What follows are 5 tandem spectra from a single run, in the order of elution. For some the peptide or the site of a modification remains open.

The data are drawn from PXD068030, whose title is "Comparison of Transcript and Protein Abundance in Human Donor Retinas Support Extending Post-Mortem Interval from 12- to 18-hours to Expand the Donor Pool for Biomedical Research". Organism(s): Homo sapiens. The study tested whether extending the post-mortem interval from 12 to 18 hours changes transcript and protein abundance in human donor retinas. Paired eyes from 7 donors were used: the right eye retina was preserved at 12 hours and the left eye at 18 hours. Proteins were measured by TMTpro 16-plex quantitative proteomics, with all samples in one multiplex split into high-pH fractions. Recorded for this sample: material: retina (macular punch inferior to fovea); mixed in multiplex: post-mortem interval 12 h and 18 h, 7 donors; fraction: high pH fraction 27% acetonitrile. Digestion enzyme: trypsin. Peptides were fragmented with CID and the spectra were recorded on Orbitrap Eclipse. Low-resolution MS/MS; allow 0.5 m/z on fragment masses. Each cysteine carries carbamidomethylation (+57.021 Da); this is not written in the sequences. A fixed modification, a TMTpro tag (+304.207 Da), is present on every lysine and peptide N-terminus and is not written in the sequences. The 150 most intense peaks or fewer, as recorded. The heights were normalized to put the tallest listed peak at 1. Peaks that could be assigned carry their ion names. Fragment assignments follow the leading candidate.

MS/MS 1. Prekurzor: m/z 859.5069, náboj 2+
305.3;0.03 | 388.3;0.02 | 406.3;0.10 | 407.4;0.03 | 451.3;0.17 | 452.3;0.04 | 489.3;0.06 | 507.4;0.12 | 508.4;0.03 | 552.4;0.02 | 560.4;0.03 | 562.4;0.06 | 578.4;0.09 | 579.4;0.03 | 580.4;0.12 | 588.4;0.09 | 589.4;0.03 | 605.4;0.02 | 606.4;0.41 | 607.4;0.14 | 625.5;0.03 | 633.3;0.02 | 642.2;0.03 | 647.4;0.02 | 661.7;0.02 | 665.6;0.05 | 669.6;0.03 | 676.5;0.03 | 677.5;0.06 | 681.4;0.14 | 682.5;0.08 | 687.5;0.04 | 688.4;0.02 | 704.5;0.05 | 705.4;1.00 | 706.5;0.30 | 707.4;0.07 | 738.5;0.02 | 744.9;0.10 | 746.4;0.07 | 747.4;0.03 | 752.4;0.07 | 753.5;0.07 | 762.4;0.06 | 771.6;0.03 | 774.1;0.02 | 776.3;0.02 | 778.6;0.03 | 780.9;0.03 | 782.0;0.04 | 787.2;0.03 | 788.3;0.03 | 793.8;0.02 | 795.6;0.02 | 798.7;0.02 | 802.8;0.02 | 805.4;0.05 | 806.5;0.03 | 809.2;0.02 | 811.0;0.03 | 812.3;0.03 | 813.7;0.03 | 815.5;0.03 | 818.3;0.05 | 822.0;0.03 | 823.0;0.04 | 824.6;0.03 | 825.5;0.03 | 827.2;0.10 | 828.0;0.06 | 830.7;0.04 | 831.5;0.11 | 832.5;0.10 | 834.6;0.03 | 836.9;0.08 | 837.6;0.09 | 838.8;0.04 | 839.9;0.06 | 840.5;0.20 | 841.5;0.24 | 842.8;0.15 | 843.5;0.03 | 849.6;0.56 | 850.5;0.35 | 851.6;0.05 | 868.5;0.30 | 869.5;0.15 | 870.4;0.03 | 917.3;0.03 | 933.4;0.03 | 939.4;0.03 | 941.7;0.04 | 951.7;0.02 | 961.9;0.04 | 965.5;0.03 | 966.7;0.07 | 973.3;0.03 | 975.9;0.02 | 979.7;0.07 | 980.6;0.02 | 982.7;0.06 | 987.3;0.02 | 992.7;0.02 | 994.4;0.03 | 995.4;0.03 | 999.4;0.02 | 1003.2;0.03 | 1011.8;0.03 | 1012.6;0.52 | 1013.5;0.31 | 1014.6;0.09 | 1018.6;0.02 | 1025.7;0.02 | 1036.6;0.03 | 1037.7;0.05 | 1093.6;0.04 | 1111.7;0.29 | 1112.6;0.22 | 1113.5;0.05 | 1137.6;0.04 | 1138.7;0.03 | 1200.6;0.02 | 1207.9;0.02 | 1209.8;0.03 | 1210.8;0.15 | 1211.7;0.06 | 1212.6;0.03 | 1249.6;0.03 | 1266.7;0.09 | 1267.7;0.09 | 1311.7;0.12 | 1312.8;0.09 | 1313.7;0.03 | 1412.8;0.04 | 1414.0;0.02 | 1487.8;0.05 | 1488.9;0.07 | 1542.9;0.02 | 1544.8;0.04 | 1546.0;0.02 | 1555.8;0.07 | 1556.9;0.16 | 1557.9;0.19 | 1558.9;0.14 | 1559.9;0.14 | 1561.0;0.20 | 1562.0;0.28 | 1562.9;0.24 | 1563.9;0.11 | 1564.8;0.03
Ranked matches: no reliable match

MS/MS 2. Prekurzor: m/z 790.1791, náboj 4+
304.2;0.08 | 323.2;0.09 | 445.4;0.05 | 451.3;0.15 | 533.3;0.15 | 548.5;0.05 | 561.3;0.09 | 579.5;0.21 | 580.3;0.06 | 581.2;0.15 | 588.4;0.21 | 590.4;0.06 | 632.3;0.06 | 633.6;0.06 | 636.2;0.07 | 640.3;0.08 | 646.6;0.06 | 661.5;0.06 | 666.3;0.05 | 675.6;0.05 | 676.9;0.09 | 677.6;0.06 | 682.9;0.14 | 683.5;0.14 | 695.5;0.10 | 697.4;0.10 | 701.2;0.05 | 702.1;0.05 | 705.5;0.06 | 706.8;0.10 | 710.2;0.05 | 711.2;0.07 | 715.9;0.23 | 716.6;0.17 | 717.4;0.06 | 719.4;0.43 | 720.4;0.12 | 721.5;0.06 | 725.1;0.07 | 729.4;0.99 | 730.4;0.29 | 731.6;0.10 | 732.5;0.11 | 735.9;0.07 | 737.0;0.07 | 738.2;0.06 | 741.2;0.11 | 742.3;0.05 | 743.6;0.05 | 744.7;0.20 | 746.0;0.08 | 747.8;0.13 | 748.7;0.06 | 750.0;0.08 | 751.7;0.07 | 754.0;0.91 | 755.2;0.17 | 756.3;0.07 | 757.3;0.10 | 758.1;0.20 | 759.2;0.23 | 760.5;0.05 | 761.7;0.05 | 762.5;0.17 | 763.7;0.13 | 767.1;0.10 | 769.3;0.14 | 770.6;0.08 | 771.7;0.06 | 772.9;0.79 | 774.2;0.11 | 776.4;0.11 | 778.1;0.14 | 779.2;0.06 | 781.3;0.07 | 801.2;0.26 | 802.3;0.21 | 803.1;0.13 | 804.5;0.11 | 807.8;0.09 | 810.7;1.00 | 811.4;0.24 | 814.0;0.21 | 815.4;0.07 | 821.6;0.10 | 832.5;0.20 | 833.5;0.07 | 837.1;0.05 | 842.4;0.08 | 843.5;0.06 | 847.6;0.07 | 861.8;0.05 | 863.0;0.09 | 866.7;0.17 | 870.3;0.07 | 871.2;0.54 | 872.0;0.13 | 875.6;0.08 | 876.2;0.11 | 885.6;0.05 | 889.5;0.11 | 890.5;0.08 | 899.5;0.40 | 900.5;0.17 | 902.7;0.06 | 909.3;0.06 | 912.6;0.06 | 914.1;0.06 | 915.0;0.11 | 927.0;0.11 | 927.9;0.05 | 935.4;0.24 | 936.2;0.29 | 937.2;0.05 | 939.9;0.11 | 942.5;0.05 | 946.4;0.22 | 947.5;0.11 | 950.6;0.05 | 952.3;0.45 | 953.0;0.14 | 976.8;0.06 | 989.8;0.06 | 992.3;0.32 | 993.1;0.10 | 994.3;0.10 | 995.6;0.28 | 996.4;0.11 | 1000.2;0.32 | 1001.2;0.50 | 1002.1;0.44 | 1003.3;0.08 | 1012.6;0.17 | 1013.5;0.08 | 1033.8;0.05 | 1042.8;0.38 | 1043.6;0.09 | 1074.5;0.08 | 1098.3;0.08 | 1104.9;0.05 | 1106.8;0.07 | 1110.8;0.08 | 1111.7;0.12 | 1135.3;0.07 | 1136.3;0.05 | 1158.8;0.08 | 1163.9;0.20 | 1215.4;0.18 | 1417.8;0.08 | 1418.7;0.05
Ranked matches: no reliable match

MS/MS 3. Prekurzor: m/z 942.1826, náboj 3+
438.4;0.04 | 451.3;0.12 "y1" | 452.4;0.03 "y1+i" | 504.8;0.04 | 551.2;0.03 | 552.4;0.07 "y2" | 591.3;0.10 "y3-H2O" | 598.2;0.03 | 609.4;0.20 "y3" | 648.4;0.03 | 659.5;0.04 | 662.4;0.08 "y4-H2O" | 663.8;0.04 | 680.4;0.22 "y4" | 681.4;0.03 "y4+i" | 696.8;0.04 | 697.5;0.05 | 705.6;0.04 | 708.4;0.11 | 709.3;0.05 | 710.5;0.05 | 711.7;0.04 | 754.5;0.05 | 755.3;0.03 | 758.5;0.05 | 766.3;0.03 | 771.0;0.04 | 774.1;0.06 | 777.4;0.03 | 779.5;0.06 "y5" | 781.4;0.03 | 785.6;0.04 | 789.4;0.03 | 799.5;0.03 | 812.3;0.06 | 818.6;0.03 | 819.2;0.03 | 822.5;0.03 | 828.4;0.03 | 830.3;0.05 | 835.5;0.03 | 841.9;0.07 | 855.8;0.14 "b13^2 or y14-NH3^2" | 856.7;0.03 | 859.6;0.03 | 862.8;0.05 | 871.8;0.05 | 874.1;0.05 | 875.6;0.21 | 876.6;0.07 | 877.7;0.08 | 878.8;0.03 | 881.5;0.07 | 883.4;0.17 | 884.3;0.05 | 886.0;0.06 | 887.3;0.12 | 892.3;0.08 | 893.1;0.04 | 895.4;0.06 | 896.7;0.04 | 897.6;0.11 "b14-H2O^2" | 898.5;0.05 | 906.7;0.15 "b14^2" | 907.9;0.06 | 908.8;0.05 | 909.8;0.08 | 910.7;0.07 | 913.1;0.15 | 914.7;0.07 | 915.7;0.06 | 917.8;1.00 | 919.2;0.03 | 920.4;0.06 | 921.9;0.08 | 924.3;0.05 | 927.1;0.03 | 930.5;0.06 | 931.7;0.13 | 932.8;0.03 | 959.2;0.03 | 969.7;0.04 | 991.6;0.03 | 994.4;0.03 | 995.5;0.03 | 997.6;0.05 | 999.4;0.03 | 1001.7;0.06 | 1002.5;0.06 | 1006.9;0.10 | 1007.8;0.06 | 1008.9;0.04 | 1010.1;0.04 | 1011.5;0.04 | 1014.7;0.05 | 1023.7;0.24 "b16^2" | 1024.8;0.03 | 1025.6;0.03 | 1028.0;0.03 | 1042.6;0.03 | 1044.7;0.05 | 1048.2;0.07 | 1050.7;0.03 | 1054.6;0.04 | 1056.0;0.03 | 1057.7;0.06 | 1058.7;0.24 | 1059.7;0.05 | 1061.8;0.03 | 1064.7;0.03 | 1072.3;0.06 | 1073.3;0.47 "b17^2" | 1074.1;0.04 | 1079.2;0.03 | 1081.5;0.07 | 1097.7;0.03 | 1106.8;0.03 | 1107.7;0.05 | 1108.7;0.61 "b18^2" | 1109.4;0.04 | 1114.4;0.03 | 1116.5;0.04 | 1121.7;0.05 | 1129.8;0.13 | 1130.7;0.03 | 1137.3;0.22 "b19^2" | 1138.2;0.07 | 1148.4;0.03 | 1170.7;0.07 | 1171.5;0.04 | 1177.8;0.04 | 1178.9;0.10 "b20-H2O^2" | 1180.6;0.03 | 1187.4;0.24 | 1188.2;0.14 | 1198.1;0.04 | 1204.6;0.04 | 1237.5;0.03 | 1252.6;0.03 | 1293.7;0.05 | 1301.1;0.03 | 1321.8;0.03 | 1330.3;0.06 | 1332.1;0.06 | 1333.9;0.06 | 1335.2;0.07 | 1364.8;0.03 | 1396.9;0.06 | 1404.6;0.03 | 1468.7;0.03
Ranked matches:
#1 HTLGQQEVEVDGLTAYVAGTK (very likely)
Monoisotopic mass: 2823.5264 Da; Explained intensity: 27%; From protein: N-acetylglucosamine-6-phosphate deacetylase (AMDHD2, Q9Y303); Location: 306-326

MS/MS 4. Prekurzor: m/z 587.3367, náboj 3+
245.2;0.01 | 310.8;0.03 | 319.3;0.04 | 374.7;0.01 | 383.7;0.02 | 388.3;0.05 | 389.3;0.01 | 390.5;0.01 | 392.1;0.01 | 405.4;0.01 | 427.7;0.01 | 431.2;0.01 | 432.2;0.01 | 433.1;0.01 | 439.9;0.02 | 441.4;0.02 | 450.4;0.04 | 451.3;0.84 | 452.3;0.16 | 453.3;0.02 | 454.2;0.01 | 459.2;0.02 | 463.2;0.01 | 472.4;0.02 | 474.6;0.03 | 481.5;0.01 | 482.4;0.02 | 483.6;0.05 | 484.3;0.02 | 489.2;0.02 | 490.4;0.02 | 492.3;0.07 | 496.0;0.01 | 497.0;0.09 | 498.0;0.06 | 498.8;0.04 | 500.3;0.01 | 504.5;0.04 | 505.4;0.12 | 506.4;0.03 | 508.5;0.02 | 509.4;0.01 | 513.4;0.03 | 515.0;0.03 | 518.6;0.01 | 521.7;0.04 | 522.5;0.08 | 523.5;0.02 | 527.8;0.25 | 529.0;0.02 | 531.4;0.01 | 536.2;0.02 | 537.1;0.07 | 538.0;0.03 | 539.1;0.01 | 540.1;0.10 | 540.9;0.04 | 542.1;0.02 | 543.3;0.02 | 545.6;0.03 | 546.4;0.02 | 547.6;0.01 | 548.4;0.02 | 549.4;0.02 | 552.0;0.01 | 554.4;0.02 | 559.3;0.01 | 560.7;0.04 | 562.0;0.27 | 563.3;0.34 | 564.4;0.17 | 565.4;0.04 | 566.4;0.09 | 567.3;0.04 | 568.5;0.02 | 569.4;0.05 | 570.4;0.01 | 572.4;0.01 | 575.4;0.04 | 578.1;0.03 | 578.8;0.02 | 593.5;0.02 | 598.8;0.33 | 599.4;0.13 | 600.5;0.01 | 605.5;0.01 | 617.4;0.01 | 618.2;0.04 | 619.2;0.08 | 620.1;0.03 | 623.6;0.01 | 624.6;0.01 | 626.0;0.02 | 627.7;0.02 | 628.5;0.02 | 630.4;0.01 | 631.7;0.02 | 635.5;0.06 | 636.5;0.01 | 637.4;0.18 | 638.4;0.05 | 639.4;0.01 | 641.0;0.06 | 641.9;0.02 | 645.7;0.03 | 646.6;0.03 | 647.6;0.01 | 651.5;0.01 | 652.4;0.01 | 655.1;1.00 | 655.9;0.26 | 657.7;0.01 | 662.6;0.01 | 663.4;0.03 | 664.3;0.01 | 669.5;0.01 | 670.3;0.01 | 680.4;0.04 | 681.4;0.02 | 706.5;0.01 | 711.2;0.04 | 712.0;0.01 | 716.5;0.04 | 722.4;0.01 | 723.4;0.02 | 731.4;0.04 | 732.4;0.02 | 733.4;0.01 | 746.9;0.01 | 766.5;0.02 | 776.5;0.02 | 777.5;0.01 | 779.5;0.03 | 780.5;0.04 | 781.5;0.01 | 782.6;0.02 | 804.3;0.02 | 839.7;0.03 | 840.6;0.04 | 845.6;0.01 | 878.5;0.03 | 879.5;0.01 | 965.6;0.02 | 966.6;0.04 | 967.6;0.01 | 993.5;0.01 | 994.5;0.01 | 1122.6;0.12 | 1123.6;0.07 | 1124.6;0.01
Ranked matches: no peptide assigned

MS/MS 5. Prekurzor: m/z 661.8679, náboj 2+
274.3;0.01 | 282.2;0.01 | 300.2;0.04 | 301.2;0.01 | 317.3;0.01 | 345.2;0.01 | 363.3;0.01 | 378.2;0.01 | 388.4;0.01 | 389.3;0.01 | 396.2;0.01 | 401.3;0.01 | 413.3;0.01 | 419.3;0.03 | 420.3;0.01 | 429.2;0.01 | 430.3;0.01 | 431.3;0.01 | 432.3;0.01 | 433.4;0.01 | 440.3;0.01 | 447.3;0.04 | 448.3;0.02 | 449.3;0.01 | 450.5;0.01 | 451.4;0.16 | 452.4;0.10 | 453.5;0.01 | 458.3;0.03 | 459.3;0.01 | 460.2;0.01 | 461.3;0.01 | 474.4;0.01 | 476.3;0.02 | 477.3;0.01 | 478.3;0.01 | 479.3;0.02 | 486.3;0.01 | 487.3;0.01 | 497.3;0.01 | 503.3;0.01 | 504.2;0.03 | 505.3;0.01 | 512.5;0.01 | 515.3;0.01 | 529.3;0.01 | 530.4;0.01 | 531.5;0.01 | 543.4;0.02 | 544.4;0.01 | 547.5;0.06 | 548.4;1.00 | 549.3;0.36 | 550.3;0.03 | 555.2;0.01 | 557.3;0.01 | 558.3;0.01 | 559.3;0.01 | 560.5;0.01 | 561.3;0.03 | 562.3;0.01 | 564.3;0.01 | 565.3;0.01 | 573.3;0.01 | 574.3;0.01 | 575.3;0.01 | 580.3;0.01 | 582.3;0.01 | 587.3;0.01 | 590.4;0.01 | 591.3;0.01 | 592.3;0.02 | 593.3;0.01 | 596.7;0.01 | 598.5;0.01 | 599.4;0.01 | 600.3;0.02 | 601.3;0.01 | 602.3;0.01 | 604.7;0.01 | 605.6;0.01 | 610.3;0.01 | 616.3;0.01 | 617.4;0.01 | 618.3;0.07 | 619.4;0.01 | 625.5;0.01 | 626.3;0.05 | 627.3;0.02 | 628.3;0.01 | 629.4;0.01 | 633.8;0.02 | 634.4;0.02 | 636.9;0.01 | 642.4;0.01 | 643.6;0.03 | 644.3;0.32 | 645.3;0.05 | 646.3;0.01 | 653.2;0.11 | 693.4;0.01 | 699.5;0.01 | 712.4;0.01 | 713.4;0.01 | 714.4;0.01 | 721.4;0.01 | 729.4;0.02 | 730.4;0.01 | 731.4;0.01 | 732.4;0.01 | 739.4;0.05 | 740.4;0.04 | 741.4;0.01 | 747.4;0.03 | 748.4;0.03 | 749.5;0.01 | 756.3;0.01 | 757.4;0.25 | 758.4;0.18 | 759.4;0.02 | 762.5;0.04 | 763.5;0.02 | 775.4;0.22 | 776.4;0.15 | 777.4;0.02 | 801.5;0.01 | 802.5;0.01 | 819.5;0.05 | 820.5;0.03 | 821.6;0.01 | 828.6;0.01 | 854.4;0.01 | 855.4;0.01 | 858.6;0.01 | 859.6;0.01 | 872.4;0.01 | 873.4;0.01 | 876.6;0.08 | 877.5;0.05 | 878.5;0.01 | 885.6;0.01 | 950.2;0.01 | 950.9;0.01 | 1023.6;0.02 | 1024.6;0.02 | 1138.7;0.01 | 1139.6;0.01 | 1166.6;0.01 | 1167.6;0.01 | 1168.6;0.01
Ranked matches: no confident match